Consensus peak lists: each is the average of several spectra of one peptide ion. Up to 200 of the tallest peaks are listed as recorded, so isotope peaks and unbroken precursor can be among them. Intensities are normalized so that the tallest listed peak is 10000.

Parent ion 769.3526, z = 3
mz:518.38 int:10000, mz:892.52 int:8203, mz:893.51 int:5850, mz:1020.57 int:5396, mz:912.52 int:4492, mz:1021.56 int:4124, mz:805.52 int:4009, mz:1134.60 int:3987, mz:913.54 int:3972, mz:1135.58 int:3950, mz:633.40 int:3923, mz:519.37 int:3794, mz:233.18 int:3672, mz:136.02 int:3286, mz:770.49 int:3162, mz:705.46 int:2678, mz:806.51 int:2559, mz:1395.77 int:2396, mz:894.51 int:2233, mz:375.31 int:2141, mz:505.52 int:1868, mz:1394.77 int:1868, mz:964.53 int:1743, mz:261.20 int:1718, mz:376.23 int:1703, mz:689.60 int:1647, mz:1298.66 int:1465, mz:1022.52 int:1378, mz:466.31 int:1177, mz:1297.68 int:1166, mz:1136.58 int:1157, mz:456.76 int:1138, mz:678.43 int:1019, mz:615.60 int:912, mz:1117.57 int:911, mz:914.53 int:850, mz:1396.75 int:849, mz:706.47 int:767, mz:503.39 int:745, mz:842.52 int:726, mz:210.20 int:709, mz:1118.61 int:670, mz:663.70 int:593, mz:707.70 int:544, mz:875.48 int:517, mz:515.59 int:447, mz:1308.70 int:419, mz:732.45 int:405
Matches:
1. HAEKPDYAPYNGASTADGGTGAR | fairly high
Molecular formula: C97H144N30O36 | Calculated monoisotopic mass: 2305.0360 Da | Matched intensity: 62% | Cleavages seen: 10 of 22
Assigned peaks:
  136.02 imm Y
  456.76 b8(2+)
  466.31 b4
  505.52 b9(2+)
  518.38 y6
  519.37 y6 13C
  633.40 y7
  678.43 b6
  805.52 y9
  806.51 y9 13C
  875.48 y10-NH3
  892.52 y10
  893.51 y10 13C
  912.52 b8
  1020.57 y12
  1021.56 y12 13C
  1117.57 y13-NH3
  1118.61 y13-NH3 13C
  1134.60 y13
  1297.68 y14
  1394.77 y15

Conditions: The sample was prepared from Zea mays. Peptides were fragmented with HCD. MS2 resolution: low (0.5 m/z tolerance).